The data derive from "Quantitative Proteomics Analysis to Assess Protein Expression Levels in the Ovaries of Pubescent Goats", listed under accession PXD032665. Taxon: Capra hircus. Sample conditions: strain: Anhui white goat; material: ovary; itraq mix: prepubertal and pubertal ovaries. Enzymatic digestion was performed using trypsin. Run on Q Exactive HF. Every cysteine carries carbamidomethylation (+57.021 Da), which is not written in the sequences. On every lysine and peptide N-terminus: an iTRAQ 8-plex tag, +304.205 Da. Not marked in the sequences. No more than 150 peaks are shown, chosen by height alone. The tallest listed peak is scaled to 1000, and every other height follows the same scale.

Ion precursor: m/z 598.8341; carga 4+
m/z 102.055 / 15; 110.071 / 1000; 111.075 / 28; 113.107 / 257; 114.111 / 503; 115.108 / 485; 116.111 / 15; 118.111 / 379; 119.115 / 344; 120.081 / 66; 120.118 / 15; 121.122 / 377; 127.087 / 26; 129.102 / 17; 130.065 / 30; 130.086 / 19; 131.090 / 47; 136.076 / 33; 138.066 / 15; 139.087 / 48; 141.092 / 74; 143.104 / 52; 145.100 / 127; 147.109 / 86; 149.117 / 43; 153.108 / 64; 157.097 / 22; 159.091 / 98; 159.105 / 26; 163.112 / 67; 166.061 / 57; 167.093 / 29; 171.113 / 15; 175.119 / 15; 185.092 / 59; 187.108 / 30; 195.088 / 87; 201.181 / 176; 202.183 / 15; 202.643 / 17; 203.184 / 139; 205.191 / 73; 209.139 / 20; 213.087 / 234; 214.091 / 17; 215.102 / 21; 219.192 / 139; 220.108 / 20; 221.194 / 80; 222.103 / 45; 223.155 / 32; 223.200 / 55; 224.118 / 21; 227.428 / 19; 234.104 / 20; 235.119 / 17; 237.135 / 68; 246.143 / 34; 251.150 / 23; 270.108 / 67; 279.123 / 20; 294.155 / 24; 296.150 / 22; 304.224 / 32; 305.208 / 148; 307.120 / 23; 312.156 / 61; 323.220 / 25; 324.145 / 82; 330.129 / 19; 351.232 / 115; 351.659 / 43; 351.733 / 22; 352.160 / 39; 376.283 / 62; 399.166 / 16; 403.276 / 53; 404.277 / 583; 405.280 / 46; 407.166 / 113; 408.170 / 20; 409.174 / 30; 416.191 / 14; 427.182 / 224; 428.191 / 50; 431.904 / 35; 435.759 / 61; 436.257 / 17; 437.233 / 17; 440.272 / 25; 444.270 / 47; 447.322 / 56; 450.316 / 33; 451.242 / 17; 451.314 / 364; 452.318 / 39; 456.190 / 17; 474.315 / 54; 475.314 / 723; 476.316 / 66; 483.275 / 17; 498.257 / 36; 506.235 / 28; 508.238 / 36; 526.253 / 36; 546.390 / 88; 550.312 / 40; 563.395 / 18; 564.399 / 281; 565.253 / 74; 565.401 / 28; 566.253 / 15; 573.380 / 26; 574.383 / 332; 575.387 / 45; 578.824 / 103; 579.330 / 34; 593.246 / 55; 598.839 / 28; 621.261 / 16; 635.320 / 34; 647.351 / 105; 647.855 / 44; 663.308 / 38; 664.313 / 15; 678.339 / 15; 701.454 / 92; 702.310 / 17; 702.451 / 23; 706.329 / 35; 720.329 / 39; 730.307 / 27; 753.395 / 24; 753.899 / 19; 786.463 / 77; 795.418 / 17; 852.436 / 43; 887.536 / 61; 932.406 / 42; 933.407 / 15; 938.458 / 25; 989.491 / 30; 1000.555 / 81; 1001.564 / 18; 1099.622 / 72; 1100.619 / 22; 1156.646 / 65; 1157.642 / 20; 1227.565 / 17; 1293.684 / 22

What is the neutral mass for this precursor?
2391.307 Da [(m/z − 1.00728) × 4].

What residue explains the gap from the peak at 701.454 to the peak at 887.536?
The separation is 186.082, consistent with tryptophan (W) at residue mass 186.079.

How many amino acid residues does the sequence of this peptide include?
Length: 16 residues.

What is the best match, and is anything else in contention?
VAVPDVDVHGPDWHLK (almost certain)

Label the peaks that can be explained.
m/z 110.071: immonium H
m/z 475.314: b2
m/z 404.277: b1
m/z 114.111: reporter ion
m/z 115.108: reporter ion
m/z 118.111: reporter ion
m/z 121.122: reporter ion
m/z 451.314: y1
m/z 119.115: reporter ion
m/z 574.383: b3
m/z 564.399: y2
m/z 113.107: reporter ion
m/z 213.087: int PD
m/z 427.182: int PDVD
m/z 305.208: intact tag
m/z 351.232: y3 2+
m/z 407.166: int HGPD
m/z 647.351: b10 2+
m/z 578.824: y7 2+
m/z 159.091: immonium W
m/z 701.454: y3
m/z 546.390: a3
m/z 195.088: int HG
m/z 324.145: int WH
m/z 1000.555: b7
m/z 786.463: b5
m/z 1099.622: b8
m/z 237.135: int VH
m/z 270.108: int GPD
m/z 476.316: b2 13C
m/z 1156.646: y7
m/z 376.283: a1
m/z 887.536: y4
m/z 312.156: int VPD
m/z 435.759: y4-NH3 2+
m/z 185.092: int PD-CO
m/z 447.322: a2
m/z 444.270: y4 2+
m/z 405.280: b1 13C
m/z 575.387: b3 13C
m/z 647.855: b10 2+ 13C
m/z 852.436: y12-H2O 2+
m/z 550.312: y6 2+
m/z 352.160: int DVH
m/z 452.318: y1 13C
m/z 663.308: int PDVDVH
m/z 431.904: y8 3+
m/z 579.330: y7 2+ 13C
m/z 223.155: int HL-CO
m/z 187.108: int DV-CO
m/z 167.093: int HG-CO
m/z 111.075: immonium H 13C
m/z 565.401: y2 13C
m/z 753.395: b12 2+
m/z 294.155: int VHG
m/z 251.150: int HL
m/z 351.733: y3 2+ 13C
m/z 1100.619: b8 13C
m/z 296.150: int WH-CO
m/z 1293.684: y8
m/z 215.102: int DV
m/z 408.170: int HGPD 13C
m/z 209.139: int VH-CO
m/z 1157.642: y7 13C
m/z 330.129: int DVD
m/z 753.899: b12 2+ 13C
m/z 1001.564: b7 13C
m/z 436.257: y4-NH3 2+ 13C
m/z 795.418: y11-NH3 2+
m/z 214.091: int PD 13C
m/z 399.166: int PDW
m/z 171.113: int AV
m/z 120.118: reporter ion
m/z 116.111: reporter ion
m/z 664.313: int PDVDVH 13C

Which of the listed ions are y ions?
y1, y2, y3, y4, y6, y7 and y8.

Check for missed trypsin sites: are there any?
None.